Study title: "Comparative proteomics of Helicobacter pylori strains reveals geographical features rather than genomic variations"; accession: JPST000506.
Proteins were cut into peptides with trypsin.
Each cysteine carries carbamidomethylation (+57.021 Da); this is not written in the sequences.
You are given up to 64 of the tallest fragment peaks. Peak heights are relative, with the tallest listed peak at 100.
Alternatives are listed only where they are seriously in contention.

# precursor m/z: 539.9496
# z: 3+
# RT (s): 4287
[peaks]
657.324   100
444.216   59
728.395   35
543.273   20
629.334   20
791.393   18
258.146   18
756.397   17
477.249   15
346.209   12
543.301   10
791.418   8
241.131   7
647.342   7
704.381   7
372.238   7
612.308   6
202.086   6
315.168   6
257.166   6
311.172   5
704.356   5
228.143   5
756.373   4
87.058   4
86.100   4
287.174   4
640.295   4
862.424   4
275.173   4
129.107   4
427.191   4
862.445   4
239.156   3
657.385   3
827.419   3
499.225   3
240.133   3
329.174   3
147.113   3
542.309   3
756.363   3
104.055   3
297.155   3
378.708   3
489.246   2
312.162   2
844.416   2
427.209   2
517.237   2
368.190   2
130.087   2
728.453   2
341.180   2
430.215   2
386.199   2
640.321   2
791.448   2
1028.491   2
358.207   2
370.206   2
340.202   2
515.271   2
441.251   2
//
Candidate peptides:
- TRADVNVASGGLMAQK (confidence 99%)
Elemental formula: C66H116N22O23S; Intensity explained: 60%; Bond coverage: 10 of 15; Stretches of unproven order: T1-D4, V5-N6, G11-L12
Assignments: 147.113 y1, 275.173 y2, 346.209 y3, 477.249 y4, 647.342 y6, 704.381 y7, 791.418 y8, 862.445 y9, 444.216 b4, 657.324 b6, 329.174 b6(2+), 756.397 b7, 378.708 b7(2+), 130.087 y1-17, 258.146 y2-17, 241.131 b2-17, 312.162 b3-17, 427.191 b4-17, 640.295 b6-17, 629.334 a6, 315.168 VASG internal, 104.055 imm M